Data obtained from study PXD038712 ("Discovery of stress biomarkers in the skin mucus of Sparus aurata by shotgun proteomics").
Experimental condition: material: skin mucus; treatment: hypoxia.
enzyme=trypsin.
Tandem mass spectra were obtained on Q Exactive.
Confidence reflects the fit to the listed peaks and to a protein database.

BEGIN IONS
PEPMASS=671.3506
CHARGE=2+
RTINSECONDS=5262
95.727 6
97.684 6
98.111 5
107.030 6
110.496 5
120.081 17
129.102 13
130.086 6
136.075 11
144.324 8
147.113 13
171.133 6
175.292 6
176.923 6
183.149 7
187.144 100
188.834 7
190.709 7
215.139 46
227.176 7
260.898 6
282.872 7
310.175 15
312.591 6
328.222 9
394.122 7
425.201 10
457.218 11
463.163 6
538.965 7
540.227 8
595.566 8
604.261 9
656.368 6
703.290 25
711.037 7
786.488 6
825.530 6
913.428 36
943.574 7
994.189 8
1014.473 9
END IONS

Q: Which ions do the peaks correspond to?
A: 147.113: y1; 310.175: y2; 425.201: y3; 540.227: y4; 703.290: y5; 913.428: y7; 457.218: y7 2+; 1014.473: y8; 215.139: b2; 328.222: b3; 129.102: y1-H2O; 130.086: y1-NH3; 187.144: a2; 227.176: int LL; 394.122: int YN[+0.9840]D; 604.261: int PIYN[+0.9840]D; 136.075: Imm-Y

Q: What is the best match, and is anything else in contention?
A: TLLTPIYN[+0.9840]DYK
Est. probability: 99%
Lower-ranked matches: none in contention

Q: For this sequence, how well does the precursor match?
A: m/z (calc) = 671.3505; error = +0.2 ppm.

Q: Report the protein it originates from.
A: Apolipoprotein A-I (apoa1, O42175), residues 137 to 147 (other genes whose proteins hold it: 1).

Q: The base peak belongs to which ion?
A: The peak at m/z 187.144 is the ion a2, which here means the first 2 residues (TL), charge 1+, minus CO.

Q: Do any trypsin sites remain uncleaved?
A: There are none.